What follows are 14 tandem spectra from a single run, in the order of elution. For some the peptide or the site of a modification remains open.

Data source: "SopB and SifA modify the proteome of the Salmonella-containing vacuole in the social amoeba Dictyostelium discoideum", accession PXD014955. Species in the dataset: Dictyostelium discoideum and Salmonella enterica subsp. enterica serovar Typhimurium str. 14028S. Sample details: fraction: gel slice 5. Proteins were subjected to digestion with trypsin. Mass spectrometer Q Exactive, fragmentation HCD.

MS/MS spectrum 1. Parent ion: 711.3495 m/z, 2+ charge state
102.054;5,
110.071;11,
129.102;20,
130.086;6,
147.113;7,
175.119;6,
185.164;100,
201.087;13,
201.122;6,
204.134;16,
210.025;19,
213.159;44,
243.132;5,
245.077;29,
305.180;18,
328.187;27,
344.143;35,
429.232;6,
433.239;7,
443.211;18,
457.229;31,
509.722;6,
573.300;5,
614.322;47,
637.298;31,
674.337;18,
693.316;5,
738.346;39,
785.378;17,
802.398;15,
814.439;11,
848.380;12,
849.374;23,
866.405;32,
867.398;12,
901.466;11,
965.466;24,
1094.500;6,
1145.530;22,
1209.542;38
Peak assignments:
147.11	y1
204.13	y2
305.18	y3
433.24	y5
637.30	y7
738.35	y8
866.41	y9
965.47	y10
1094.50	y11
1209.54	y12
213.16	b2
328.19	b3
457.23	b4
129.10	y1-18
130.09	y1-17
573.30	y7-64
848.38	y9-18
849.37	y9-17
185.16	a2
429.23	a4
245.08	DE internal
344.14	VDE internal
443.21	VDEV internal
102.05	immonium E
Hits:
- IVDEVQTGM[Oxidation]GATGK (99%)
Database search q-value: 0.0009 | Protein match: 4-aminobutyrate aminotransferase (gabT, Q55FI1) | Stretches of unproven order: I1-V2, G8-M9, G10-A11

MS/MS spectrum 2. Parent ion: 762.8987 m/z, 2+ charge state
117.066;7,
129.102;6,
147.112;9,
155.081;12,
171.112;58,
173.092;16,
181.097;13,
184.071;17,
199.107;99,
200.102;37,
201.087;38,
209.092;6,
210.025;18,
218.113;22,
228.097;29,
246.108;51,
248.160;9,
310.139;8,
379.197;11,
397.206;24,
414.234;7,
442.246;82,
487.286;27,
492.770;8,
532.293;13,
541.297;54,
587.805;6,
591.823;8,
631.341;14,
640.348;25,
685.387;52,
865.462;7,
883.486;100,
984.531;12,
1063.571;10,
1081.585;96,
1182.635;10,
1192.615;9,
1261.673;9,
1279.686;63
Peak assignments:
147.11	y1
248.16	y2
487.29	y5
685.39	y7
883.49	y9
442.25	y9(2+)
984.53	y10
492.77	y10(2+)
1081.59	y11
541.30	y11(2+)
1182.64	y12
591.82	y12(2+)
1279.69	y13
640.35	y13(2+)
246.11	b2
129.10	y1-18
1063.57	y11-18
532.29	y11-18(2+)
1261.67	y13-18
631.34	y13-18(2+)
228.10	b2-18
117.07	a1
218.11	a2
155.08	AT-18 internal
171.11	TP-28 internal
173.09	AT internal
181.10	TP-18 internal
199.11	TP internal
397.21	TPTP internal
Hits:
- [Carbamidomethyl]-STPTPTPTPTPAATK (60%)

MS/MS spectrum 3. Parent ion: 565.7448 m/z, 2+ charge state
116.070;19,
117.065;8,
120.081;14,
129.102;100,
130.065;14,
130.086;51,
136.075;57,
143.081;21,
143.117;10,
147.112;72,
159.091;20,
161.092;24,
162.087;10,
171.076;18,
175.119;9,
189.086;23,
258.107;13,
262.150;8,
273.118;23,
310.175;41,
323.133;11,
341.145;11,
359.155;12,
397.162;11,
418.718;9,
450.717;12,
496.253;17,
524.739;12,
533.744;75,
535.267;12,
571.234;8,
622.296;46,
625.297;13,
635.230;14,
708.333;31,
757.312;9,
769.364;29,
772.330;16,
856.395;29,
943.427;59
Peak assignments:
147.11	y1
310.18	y2
496.25	y3
625.30	y4
772.33	y5
450.72	y6(2+)
359.16	b3
635.23	b5
129.10	y1-18
130.09	y1-17
708.33	y5-64
418.72	y6-64(2+)
341.15	b3-18
571.23	b5-64
757.31	b6-64
533.74	parent-64(2+)
136.08	immonium Y
159.09	immonium W
Hits:
- [Formyl]-SDKM[Oxidation]EWYK (80%)
- S[Formyl]DKM[Oxidation]EWYK (10%)
The peaks do not settle the modification site.

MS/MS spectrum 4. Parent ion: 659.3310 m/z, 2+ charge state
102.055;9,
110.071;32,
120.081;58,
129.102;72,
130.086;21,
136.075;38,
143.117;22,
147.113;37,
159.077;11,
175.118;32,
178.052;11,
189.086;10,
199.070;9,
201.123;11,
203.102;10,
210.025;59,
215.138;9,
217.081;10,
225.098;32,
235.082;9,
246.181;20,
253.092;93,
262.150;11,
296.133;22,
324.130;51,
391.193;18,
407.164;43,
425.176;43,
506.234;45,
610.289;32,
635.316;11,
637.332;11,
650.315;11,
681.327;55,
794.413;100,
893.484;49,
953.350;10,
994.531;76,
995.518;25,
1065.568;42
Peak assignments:
175.12	y1
610.29	y6
681.33	y7
794.41	y8
893.48	y9
994.53	y10
1065.57	y11
253.09	b2
324.13	b3
425.18	b4
637.33	b6
235.08	b2-18
407.16	b4-18
506.23	b5-18
225.10	a2
296.13	a3
159.08	TG internal
201.12	TV internal
110.07	immonium H
136.08	immonium Y
Hits:
- [Formyl]-SHATVIATGGYGR (85%)
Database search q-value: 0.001 | Protein match: Succinate dehydrogenase [ubiquinone] flavoprotein subunit, mitochondrial (sdhA, Q9U3X4) | Stretches of unproven order: S1-H2, T8-G12

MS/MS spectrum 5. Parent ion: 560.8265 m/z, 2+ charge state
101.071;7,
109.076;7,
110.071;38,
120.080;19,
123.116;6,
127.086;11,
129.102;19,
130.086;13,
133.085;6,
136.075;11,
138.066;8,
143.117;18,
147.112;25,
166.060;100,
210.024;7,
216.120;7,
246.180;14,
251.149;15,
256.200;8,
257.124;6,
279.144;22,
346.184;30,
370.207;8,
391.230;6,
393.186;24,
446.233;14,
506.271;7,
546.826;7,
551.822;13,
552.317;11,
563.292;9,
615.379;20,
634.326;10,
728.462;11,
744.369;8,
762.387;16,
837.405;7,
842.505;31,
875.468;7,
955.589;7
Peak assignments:
147.11	y1
246.18	y2
615.38	y6
728.46	y7
842.51	y8
955.59	y9
166.06	b1
279.14	b2
393.19	b3
506.27	b4
563.29	b5
634.33	b6
762.39	b7
875.47	b8
129.10	y1-18
130.09	y1-17
744.37	b7-18
138.07	a1
251.15	a2
551.82	parent-18(2+)
552.32	parent-17(2+)
257.12	GAQ internal
370.21	LGAQ internal
101.07	immonium Q
110.07	immonium H
Hits:
- [Formyl]-HINLGAQLVK (85%)
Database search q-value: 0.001 | Protein match: 60 kDa heat shock protein, mitochondrial (hspA, Q54J97) | Stretches of unproven order: none

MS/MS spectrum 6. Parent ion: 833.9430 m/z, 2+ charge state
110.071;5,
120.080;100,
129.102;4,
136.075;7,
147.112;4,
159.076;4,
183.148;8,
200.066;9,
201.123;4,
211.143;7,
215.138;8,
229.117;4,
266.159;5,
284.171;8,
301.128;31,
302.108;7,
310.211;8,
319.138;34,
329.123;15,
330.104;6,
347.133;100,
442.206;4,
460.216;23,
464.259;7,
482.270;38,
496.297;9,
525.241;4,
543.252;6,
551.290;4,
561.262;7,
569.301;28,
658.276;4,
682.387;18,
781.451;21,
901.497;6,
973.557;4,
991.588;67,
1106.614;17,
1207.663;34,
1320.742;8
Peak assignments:
147.11	y1
284.17	y2
482.27	y4
569.30	y5
682.39	y6
781.45	y7
991.59	y9
496.30	y9(2+)
1106.61	y10
1207.66	y11
1320.74	y12
200.07	b2
347.13	b3
460.22	b4
561.26	b5
129.10	y1-18
266.16	y2-18
464.26	y4-18
551.29	y5-18
329.12	b3-18
330.10	b3-17
442.21	b4-18
543.25	b5-18
658.28	b6-18
319.14	a3
183.15	PI-28 internal
201.12	LS internal
211.14	PI internal
215.14	IT internal
310.21	PIV internal
110.07	immonium H
120.08	immonium F
Hits:
- [Formyl]-NGFITDPIVLSPTHK (80%)

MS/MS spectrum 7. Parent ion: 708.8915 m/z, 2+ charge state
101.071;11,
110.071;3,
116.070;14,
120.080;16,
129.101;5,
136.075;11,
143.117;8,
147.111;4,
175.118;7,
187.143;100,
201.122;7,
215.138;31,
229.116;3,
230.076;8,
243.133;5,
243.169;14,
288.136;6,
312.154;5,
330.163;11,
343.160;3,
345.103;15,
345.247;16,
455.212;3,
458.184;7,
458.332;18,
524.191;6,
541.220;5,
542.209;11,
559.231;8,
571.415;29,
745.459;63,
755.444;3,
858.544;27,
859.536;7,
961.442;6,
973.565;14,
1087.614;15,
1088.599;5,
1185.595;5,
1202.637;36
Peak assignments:
147.11	y1
745.46	y6
858.54	y7
973.57	y8
1087.61	y9
201.12	b2
330.16	b3
559.23	b5
129.10	y1-18
312.15	b3-18
541.22	b5-18
542.21	b5-17
343.16	NDL internal
Hits:
- SIENDLNKIKN[Deamidated]K (65%)
- SIENDLN[Deamidated]KIKNK (30%)
The peaks do not settle the modification site.
Protein match: Uncharacterized protein (DDB_G0271036, Q55CC7)

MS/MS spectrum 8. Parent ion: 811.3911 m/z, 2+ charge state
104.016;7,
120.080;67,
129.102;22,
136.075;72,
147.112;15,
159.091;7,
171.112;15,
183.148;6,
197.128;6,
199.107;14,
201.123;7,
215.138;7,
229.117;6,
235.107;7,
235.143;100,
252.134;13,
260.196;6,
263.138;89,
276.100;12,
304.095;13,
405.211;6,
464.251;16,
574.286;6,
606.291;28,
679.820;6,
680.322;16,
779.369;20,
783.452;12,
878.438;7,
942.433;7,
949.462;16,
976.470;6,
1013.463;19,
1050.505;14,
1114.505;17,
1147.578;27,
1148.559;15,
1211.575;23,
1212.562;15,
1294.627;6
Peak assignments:
147.11	y1
260.20	y2
464.25	y4
779.37	y6
942.43	y7
1013.46	y8
1114.51	y9
1211.58	y10
606.29	y10(2+)
679.82	y11(2+)
263.14	b2
129.10	y1-18
878.44	y7-64
1147.58	y10-64
574.29	y10-64(2+)
235.14	a2
171.11	PT-28 internal
199.11	PT internal
235.11	AY internal
120.08	immonium F
136.08	immonium Y
159.09	immonium W
680.32	y11(2+) 13C
Hits:
- YVFPTAYWEGM[Oxidation]LK at M+1 (99%)
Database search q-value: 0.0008 | Protein match: Sulfide:quinone oxidoreductase, mitochondrial (sqor, Q54DK1) | Stretches of unproven order: Y1-V2, W8-E9, G10-M11

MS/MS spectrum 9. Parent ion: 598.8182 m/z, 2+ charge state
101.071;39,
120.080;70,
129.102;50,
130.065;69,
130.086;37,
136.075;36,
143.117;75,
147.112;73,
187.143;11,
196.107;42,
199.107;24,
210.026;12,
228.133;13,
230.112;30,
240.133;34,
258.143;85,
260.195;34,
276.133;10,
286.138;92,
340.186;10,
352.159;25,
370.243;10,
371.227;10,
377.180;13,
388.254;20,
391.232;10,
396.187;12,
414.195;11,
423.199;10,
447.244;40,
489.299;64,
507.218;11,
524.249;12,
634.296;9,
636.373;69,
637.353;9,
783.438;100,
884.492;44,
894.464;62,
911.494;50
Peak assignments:
147.11	y1
260.20	y2
388.25	y3
489.30	y4
636.37	y5
783.44	y6
911.49	y7
286.14	b3
414.20	b4
129.10	y1-18
130.09	y1-17
370.24	y3-18
371.23	y3-17
894.46	y7-17
447.24	y7-18(2+)
396.19	b4-18
258.14	a3
228.13	VQ internal
230.11	TQ internal
276.13	QF internal
377.18	FTQ internal
423.20	QFF internal
524.25	QFFT internal
101.07	immonium Q
120.08	immonium F
Hits:
- [Formyl]-TGVQFFTQIK (85%)
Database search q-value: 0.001 | Protein match: Probable methylmalonate-semialdehyde/malonate-semialdehyde dehydrogenase [acylating], mitochondrial (mmsdh, Q54I10) | Stretches of unproven order: T1-V3

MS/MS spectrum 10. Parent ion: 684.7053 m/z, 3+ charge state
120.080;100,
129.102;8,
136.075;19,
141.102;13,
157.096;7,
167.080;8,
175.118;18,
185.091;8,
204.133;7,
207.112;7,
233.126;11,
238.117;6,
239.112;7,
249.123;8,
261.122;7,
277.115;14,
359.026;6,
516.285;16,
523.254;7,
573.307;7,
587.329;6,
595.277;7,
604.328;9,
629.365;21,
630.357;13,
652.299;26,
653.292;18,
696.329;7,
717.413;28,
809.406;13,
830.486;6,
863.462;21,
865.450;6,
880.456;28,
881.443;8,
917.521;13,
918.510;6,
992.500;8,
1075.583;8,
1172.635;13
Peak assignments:
604.33	y5
717.41	y6
830.49	y7
917.52	y8
1075.58	y10
1172.64	y11
696.33	b7
809.41	b8
880.46	b9
129.10	y1-18
141.10	a2
157.10	PS-28 internal
167.08	PS-18 internal
185.09	PS internal
120.08	immonium F
Hits:
- APPPFADLAPSASILE[Carbamidomethyl]TGIK (35%)

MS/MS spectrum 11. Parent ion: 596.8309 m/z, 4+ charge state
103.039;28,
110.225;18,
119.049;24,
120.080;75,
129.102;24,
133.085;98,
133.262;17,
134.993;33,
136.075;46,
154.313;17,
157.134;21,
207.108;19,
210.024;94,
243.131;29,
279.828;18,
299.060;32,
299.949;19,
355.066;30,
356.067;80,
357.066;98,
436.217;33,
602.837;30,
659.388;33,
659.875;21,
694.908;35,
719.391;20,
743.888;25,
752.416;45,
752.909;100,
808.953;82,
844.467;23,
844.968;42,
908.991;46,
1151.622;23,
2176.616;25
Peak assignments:
752.42	y12(2+)
844.97	b15(2+)
129.10	y1-18
743.89	y12-17(2+)
120.08	b3-18(2+)
136.08	immonium Y
Hits:
- KAGQELRPILQPIDEYEKQK at M+1 (30%)

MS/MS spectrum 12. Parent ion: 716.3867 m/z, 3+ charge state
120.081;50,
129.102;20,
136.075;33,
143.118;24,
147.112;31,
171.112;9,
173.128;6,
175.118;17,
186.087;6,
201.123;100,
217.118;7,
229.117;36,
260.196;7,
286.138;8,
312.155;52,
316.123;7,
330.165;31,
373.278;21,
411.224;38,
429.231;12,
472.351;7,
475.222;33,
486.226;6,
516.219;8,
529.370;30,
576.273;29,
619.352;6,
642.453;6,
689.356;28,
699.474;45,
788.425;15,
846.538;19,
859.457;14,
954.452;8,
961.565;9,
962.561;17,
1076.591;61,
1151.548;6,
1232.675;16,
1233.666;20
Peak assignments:
147.11	y1
260.20	y2
373.28	y3
472.35	y4
529.37	y5
642.45	y6
699.47	y7
846.54	y8
961.57	y9
1076.59	y10
1232.68	y12
859.46	y17(2+)
229.12	b2
330.17	b3
429.23	b4
129.10	y1-18
312.16	b3-18
411.22	b4-18
954.45	b10-17
201.12	a2
143.12	GL-28 internal
171.11	GL internal
186.09	NA internal
316.12	SNN internal
120.08	immonium F
962.56	y9 13C
Hits:
- DLTVVSNNAGVDDFGLGVLLK at M+1 (99%)
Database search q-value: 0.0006 | Protein match: Probable succinyl-CoA:3-ketoacid coenzyme A transferase, mitochondrial (oxct1, Q54JD9) | Stretches of unproven order: D1-L2, V5-A9, G10-V11

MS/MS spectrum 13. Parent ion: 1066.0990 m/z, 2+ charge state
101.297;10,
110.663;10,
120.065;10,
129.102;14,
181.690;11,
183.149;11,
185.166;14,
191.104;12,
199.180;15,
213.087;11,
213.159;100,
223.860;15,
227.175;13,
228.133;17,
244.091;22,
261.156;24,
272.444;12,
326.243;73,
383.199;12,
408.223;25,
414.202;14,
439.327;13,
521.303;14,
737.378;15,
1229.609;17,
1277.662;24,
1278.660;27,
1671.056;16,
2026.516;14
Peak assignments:
261.16	y2
408.22	y3
521.30	y4
1277.66	y12
213.16	b2
326.24	b3
439.33	b4
129.10	y1-18
185.17	a2
199.18	II-28 internal
227.18	II internal
228.13	NI internal
244.09	GDA internal
1278.66	y12 13C
Hits:
- LVIIADNIEGDALSALIFNK at M+2 (90%)
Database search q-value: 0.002 | Protein match: 60 kDa heat shock protein, mitochondrial (hspA, Q54J97) | Stretches of unproven order: L1-V2, A5-I8, E9-L16, N19-K20

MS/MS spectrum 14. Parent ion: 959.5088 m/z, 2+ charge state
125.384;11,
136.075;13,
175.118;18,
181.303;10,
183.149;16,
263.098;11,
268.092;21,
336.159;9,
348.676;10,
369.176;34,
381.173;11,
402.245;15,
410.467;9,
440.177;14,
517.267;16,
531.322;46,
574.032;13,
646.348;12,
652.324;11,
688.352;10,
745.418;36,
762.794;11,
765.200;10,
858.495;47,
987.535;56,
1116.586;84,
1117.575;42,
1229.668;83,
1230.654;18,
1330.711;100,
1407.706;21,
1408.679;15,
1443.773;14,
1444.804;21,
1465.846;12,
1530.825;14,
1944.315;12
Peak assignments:
175.12	y1
531.32	y5
646.35	y6
745.42	y7
858.50	y8
987.54	y9
1116.59	y10
1229.67	y11
1330.71	y12
1530.83	y14
688.35	b7
369.18	b4-18
Hits:
- EGLSSLTLEELVDAAITR at M+1 (90%)
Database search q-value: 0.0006 | Protein match: Letm1 RBD domain-containing protein (DDB_G0278471, Q54Y17) | Stretches of unproven order: E1-S4, S5-L6, A14-T17